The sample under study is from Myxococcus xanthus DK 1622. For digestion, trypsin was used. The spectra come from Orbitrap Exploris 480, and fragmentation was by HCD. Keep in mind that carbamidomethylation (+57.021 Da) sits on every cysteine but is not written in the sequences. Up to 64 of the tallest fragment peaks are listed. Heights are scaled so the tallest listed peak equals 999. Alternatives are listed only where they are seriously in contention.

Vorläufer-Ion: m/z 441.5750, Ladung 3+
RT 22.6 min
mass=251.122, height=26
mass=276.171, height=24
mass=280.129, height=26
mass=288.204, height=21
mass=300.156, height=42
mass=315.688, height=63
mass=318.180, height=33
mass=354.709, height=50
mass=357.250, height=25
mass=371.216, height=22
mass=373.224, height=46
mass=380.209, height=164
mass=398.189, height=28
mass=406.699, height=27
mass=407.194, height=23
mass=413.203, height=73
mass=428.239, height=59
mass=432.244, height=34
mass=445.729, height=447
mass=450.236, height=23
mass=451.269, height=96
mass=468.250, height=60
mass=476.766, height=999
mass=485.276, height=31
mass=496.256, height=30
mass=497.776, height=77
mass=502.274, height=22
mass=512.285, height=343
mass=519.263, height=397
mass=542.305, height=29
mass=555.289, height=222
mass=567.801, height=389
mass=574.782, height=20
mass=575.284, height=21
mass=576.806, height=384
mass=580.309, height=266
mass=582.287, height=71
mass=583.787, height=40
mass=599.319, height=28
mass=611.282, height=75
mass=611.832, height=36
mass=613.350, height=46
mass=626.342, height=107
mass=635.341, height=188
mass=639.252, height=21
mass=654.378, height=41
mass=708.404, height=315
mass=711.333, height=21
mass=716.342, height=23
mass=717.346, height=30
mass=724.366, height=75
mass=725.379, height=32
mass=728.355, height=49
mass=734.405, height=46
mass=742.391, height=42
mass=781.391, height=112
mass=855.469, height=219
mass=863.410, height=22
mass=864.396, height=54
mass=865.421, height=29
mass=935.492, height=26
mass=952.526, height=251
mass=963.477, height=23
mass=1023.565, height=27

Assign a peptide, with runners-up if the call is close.
AVEAPFKEYIR
Confidence: 99%
Close rivals: none in contention

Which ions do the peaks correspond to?
288.20 -> y2 | 451.27 -> y3 | 580.31 -> y4 | 708.40 -> y5 | 354.71 -> y5++ | 855.47 -> y6 | 428.24 -> y6++ | 952.53 -> y7 | 476.77 -> y7++ | 1023.57 -> y8 | 512.29 -> y8++ | 576.81 -> y9++ | 626.34 -> y10++ | 300.16 -> b3 | 468.25 -> b5 | 935.49 -> y7-NH3 | 567.80 -> y9-H2O++ | 450.24 -> b5-H2O | 276.17 -> FK internal | 373.22 -> PFK internal

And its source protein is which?
Luciferase-like monooxygenase family protein (MXAN_3937, Q1D5F6), residues 262 to 272.